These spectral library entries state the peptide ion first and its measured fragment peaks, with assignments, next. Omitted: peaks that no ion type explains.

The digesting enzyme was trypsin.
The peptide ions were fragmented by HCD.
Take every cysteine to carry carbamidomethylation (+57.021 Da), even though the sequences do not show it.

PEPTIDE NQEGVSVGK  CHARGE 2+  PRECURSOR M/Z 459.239
(786.405,8) [y8-NH3];
(657.359,9) [y7-H2O];
(546.325,78) [y6];
(489.299,8) [y5];
(393.212,14) [y8-H2O²⁺];
(390.235,83) [y4];
(373.170,8) [int. EGVS];
(303.203,44) [y3];
(244.129,7) [int. GVS];
(243.109,41) [b2];
(226.119,12) [int. GVS-H2O];
(226.082,41) [b2-NH3];
(204.135,100) [y2];
(187.108,9) [y2-NH3];
(186.124,39) [y2-H2O];
(147.113,79) [y1];
(130.087,48) [y1-NH3];
(129.102,95) [y1-H2O];
(102.055,32) [immonium E];
(101.108,17) [immonium K];
(101.071,14) [immonium Q];
(87.056,76) [a1];
(84.081,99) [immonium K-NH3];
(84.045,37) [immonium E-H2O];
(72.082,79) [immonium V]
Assignment confidence: 99%

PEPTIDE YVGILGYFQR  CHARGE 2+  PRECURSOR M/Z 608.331
(953.521,53) [y8];
(783.414,36) [y6];
(748.402,21) [b7-H2O];
(670.331,35) [y5];
(613.311,5) [y4];
(450.248,4) [y3];
(433.215,4) [y3-NH3];
(341.216,4) [int. GILG];
(320.160,29) [b3];
(286.150,5) [y2-NH3];
(276.133,4) [int. FQ];
(263.139,25) [b2];
(235.144,73) [a2];
(175.119,38) [y1];
(171.113,5) [int. GI];
(158.092,9) [y1-NH3];
(143.118,9) [int. GI-CO];
(136.076,100) [immonium Y];
(120.081,39) [immonium F];
(101.071,41) [immonium Q];
(86.097,89) [immonium L/I];
(84.045,30) [immonium Q-NH3]
Assignment confidence: 99%

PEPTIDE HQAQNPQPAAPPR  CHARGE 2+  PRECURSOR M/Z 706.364
(1146.592,66) [y11];
(947.503,23) [y9];
(833.461,42) [y8];
(608.354,21) [y6];
(369.223,40) [y3];
(352.200,21) [y3-NH3];
(337.160,18) [b3];
(266.125,66) [b2];
(249.098,21) [b2-NH3];
(248.115,17) [b2-H2O];
(175.119,16) [y1];
(110.072,100) [immonium H]
Assignment confidence: 99%

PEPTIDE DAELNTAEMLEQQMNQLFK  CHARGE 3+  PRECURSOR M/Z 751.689
(1165.582,50) [y9];
(1036.532,36) [y8];
(1019.501,38) [y8-NH3];
(975.411,12) [b9];
(958.379,21) [b9-NH3];
(957.403,25) [b9-H2O];
(908.467,45) [y7];
(891.441,30) [y7-NH3];
(844.368,22) [b8];
(827.341,23) [b8-NH3];
(826.356,31) [b8-H2O];
(780.403,92) [y6];
(698.312,16) [b7-NH3];
(697.320,20) [b7-H2O];
(649.364,50) [y5];
(644.286,17) [b6];
(632.340,15) [y5-NH3];
(535.328,24) [y4];
(429.206,11) [b4];
(416.181,22) [int. NTAE];
(407.266,24) [y3];
(374.149,22) [int. QMN];
(371.192,13) [int. LEQ];
(332.129,13) [int. AEM];
(316.115,100) [b3];
(294.181,49) [y2];
(258.107,12) [int. EQ];
(245.130,9) [int. ML];
(243.135,33) [int. EL];
(243.109,26) [int. NQ];
(240.098,23) [int. EQ-H2O];
(228.136,9) [int. LN];
(225.124,10) [int. EL-H2O];
(217.138,14) [int. ML-CO];
(216.098,25) [int. NT];
(215.140,22) [int. EL-CO];
(201.088,26) [int. AE];
(187.072,82) [b2];
(173.092,13) [int. TA];
(159.077,73) [a2]
Assignment confidence: 99%